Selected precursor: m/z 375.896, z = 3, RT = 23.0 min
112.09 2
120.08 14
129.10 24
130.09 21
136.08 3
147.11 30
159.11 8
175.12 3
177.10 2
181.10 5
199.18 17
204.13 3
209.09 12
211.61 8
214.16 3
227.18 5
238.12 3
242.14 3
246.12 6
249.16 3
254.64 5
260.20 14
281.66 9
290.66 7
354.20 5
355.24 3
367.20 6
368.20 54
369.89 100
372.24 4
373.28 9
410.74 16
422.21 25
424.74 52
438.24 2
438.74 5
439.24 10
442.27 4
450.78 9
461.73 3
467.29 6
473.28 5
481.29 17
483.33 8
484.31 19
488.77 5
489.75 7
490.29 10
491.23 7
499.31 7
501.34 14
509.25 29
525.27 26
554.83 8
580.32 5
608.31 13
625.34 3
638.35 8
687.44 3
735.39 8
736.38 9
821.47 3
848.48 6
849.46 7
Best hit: QPGRSVQLLK, 99%
Elemental formula: C49H88N16O14
Monoisotopic mass: 1124.6666 Da
Matched intensity: 74%
Bond coverage: 7 of 9
Neutral mass: 1124.666 Da
Order not shown by the fragments: G3-R4, S5-V6
Peak identities: 112.09 (immonium R-17); 129.10 (y1-18); 130.09 (y1-17); 147.11 (y1); 199.18 (int(LL-28)); 209.09 (b2-17); 211.61 (b4-17^2); 227.18 (int(LL)); 254.64 (b5-18^2); 260.20 (y2); 355.24 (int(QLL)); 368.20 (b7-18^2); 369.89 (prec-18^3); 373.28 (y3); 422.21 (b4-17); 424.74 (b8-18^2); 439.24 (b4); 442.27 (y8-17^2); 450.78 (y8^2); 481.29 (b9-18^2); 483.33 (y4-18); 484.31 (y4-17); 490.29 (b9^2); 499.31 (y9^2); 501.34 (y4); 509.25 (b5-17); 608.31 (b6-17); 625.34 (b6); 687.44 (y6); 735.39 (b7-18); 736.38 (b7-17); 848.48 (b8-18); 849.46 (b8-17)

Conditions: The sample: run type: standard. Peptides were fragmented with HCD. The peptides are synthetic standards.